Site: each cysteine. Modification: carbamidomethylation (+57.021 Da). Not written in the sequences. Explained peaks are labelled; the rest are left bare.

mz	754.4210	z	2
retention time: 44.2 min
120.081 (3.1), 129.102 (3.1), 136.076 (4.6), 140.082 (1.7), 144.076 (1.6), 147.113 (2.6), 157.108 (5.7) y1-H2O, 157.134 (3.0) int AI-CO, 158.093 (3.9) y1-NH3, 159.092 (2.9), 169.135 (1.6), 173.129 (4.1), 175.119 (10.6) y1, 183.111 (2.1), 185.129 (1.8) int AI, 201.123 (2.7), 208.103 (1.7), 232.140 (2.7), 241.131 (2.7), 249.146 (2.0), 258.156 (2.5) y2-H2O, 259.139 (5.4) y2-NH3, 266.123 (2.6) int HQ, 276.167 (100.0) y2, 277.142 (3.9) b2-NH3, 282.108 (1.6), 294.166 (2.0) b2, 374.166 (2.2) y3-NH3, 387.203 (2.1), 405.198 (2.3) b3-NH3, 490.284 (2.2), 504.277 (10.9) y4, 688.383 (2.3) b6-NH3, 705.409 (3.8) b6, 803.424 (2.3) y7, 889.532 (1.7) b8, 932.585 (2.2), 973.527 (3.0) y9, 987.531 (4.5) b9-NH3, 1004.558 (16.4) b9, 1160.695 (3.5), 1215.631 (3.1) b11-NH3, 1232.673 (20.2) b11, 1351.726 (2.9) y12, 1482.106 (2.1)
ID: RHQIVAIADIDTR, 99%
Chemical formula: C64H110N22O20; Theoretical neutral mass: 1506.8267 Da; Precursor error: +0.5 ppm; Organism: Proteus mirabilis; Measured neutral mass: 1506.827 Da

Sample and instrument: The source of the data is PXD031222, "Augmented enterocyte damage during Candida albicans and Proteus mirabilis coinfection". The study covers Candida albicans and Proteus mirabilis HI4320. Proteolytic enzyme: trypsin. Measurements were performed with Q Exactive HF as the instrument.